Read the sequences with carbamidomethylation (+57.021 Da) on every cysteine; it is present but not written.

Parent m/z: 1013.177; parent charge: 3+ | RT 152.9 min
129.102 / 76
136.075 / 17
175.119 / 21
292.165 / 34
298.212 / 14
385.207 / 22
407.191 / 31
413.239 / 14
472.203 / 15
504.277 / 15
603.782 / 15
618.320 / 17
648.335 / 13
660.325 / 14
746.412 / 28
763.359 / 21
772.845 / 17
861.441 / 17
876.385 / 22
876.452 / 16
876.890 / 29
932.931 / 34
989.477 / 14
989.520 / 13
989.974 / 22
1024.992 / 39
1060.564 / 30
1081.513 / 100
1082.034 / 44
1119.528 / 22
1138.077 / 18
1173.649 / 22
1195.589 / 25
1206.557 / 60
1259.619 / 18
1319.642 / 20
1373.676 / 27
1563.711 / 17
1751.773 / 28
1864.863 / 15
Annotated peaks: 136.075 [Y immonium] | 175.119 [y1] | 292.165 [b2] | 298.212 [internal IIA] | 407.191 [b3] | 413.239 [internal DIIA] | 472.203 [internal DLQD] | 504.277 [y4] | 603.782 [y10(2+)] | 618.320 [y5] | 648.335 [b5] | 660.325 [y11(2+)] | 746.412 [y6] | 763.359 [b6] | 861.441 [y7] | 876.385 [y15(2+)] | 876.452 [b7] | 876.890 [y15(2+) isotope] | 932.931 [y16(2+)] | 989.477 [y17(2+)] | 989.520 [b8] | 989.974 [y17(2+) isotope] | 1024.992 [y18(2+)] | 1060.564 [b9] | 1119.528 [y9] | 1138.077 [y20(2+)] | 1173.649 [b10] | 1195.589 [y21(2+)] | 1206.557 [y10] | 1259.619 [y22(2+)] | 1319.642 [y11] | 1373.676 [y24(2+)] | 1563.711 [y13] | 1751.773 [y15] | 1864.863 [y16]
Candidate: YKDLQDIIAILGMDELSEEDKNTVER, secure
Cleavages seen: 19 of 25
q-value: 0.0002

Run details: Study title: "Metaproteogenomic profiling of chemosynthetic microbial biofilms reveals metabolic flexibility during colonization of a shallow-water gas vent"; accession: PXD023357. Recorded for this sample: organism: microbial mat metagenome (Epsilon- and Gammaproteobacteria); material: filamentous microbial biofilm; setting: shallow-water marine gas vent, about 3 m depth; extract: total protein, Laemmli buffer and urea, in-gel trypsin digest; method: label-free nanoLC-MS/MS, C18, Q Exactive HF, data-dependent acquisition. Enzymatic digestion was performed using trypsin.